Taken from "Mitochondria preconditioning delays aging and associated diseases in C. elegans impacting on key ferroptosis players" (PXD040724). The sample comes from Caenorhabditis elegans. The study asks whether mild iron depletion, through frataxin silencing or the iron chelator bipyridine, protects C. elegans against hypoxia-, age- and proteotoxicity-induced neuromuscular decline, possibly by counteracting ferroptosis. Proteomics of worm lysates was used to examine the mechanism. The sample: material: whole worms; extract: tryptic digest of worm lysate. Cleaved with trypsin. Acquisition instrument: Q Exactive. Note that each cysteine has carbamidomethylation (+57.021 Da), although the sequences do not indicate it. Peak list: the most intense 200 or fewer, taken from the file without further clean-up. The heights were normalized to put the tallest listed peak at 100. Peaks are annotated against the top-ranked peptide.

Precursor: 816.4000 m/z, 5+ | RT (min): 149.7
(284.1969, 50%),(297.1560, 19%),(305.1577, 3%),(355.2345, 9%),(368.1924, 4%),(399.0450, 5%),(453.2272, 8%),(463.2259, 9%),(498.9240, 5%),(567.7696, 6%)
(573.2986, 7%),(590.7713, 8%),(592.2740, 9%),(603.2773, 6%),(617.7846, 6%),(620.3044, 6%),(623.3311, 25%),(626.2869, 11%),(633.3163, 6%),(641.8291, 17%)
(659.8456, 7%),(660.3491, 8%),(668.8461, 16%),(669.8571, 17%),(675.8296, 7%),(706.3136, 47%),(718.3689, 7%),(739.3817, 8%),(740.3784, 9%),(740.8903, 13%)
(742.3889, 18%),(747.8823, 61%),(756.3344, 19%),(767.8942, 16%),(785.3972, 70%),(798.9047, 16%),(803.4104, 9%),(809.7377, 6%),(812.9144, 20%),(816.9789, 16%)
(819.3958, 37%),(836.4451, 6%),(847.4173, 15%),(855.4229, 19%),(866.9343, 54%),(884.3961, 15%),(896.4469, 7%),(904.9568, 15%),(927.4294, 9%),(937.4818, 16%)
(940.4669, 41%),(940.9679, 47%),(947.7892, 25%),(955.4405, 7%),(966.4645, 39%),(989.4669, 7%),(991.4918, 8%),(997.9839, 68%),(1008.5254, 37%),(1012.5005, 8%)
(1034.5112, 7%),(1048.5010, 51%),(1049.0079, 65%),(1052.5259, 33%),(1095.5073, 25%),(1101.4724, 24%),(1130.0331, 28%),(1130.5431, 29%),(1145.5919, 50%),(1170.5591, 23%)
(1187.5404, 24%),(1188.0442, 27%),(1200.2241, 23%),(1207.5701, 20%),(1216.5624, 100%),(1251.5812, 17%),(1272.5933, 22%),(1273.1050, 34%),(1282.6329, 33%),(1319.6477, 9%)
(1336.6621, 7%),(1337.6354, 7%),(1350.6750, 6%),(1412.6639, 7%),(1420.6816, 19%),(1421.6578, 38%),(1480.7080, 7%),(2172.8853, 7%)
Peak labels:
453.23 → y3
623.33 → y5
836.45 → y7
937.48 → y8
1008.53 → y9
1145.59 → y10
573.30 → y10(2+)
1282.63 → y11
641.83 → y11(2+)
785.40 → y14(2+)
866.93 → y15(2+)
940.47 → y16(2+)
997.98 → y17(2+)
1048.50 → y18(2+)
1130.03 → y19(2+)
1187.54 → y20(2+)
1272.59 → y22(2+)
1420.68 → y25(2+)
284.20 → b3
355.23 → b4
767.89 → b15(2+)
305.16 → y2-NH3
991.49 → y9-NH3
633.32 → y11-NH3(2+)
989.47 → y17-NH3(2+)
1207.57 → y21-NH3(2+)
297.16 → int(PAQ)
940.97 → y16(2+) isotope
1049.01 → y18(2+) isotope
1130.54 → y19(2+) isotope
1188.04 → y20(2+) isotope
1273.11 → y22(2+) isotope
Peptide: ALVAQSDATMHLPAQIGDYTDFYSSIHHATNVGIMFR (confidence 0.99)
Elemental formula: C181H273N49O55S2; Theoretical neutral mass: 4076.9513 Da; Share of listed intensity explained: 50%; Species: Caenorhabditis elegans; Measured neutral mass: 4076.964 Da; Residues whose order the peaks leave open: A1-V3, Q5-L12, P13-Q15, I16-G17, S24-I26, N31-V32, G33-I34, M35-R37